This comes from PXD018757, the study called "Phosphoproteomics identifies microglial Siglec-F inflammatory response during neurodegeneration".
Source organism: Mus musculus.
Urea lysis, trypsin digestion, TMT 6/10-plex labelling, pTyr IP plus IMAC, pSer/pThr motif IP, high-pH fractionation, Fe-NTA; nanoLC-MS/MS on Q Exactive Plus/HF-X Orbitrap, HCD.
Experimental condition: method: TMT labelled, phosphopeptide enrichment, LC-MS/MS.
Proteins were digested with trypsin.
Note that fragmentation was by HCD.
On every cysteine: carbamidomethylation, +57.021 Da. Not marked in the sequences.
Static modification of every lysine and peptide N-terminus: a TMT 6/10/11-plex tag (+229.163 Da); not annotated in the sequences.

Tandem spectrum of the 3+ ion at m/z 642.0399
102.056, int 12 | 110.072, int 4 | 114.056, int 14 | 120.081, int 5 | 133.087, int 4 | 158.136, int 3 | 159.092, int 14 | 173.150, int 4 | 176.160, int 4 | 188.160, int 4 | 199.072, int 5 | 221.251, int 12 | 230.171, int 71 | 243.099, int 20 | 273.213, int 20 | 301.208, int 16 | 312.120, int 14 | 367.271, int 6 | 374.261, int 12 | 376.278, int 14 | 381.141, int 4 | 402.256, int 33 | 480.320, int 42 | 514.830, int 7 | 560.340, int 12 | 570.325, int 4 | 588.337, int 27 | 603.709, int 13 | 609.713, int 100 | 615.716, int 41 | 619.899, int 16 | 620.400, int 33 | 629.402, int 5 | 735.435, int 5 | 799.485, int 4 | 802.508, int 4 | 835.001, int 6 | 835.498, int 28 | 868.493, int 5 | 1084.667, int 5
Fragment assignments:
- 102.056: imm. E
- 159.092: imm. W
- 230.171: intact tag
- 273.213: a1
- 301.208: b1
- 367.271: y2^2
- 374.261: a2
- 376.278: y1
- 402.256: b2
- 480.320: y4^2
- 514.830: y5-H3PO4^2
- 560.340: a3
- 570.325: b3-H2O
- 588.337: b3
- 619.899: y7-H3PO4^2
Candidate: ATWPLS[+79.9663]PEKK, probability 99%
Modifications: phosphorylation on S6 | Theoretical neutral mass: 1923.0839 Da | Error: +7.2 ppm | Intensity explained: 47% | Protein: RUS family member 1 (Rusf1, Q91W34) | Observed mass: 1923.098 Da | Residues the ladder does not order: P4-S6, P7-E8